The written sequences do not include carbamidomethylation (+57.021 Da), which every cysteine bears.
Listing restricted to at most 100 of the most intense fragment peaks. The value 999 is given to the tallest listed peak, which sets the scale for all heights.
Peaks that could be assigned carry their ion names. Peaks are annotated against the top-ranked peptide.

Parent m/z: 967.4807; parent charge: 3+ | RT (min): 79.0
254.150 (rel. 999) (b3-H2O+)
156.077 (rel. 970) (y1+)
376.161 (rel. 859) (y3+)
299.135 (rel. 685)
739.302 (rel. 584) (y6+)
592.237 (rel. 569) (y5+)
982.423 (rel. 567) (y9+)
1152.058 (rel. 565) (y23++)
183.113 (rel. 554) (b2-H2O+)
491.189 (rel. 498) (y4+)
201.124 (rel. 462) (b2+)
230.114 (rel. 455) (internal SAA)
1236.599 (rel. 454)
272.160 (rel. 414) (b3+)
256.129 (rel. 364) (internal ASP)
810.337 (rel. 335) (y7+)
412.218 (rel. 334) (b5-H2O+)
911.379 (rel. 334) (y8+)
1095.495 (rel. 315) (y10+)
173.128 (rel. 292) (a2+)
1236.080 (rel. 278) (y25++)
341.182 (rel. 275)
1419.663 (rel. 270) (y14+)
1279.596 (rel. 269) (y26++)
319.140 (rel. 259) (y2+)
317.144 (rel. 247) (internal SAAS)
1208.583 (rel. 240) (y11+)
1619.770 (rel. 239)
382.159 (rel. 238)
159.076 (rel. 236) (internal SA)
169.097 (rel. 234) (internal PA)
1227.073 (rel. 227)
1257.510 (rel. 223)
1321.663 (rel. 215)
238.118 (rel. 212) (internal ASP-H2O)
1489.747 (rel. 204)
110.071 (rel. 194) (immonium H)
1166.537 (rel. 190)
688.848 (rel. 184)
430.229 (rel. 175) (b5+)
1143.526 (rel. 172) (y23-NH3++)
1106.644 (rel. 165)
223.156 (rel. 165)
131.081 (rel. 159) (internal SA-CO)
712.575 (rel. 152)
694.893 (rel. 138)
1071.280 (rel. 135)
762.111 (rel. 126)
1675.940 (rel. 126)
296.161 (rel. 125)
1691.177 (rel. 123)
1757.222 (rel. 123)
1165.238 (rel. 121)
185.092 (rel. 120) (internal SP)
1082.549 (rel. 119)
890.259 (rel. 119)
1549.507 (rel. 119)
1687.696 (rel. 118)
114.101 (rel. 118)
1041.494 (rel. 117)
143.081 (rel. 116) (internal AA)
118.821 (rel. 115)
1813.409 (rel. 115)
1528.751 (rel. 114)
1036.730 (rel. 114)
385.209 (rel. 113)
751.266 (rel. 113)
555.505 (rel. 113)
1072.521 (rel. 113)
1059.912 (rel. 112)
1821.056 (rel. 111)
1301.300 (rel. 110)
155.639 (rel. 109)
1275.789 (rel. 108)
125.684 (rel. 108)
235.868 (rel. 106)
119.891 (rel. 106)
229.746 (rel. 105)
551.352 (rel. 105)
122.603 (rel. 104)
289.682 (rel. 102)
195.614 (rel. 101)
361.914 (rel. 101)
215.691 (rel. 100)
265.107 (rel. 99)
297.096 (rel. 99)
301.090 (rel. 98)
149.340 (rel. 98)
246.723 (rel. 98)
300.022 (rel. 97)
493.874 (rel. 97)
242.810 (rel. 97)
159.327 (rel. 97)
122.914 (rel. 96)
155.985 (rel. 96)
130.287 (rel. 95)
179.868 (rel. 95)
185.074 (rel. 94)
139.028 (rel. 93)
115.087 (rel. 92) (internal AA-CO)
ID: ISAASPAPSTGFGHSLGGPLIATAFTN[+0.9840]GYH - secure
Theoretical neutral mass: 2899.4141 Da
Mass error: +2.1 ppm
Explained intensity: 58%
Source protein: RNA-binding protein Musashi homolog 1 (MSI1, O43347)
Residues: 333-362
Organism: Homo sapiens
Residues the ladder does not order: I1-S2, P6-A7, P8-L16, G17-P19

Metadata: The sample under study is from Homo sapiens. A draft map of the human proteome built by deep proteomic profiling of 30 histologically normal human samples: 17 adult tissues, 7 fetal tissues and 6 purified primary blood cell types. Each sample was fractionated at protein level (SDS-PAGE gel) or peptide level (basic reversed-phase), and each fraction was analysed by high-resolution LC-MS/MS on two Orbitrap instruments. Recorded for this sample: clinical group: histologically normal; time: adult; material: retina; extract: basic reversed-phase peptide fractionation; method: basic reversed-phase fractionation, LTQ Orbitrap Elite; fraction: 03. Ion dissociation was performed by HCD.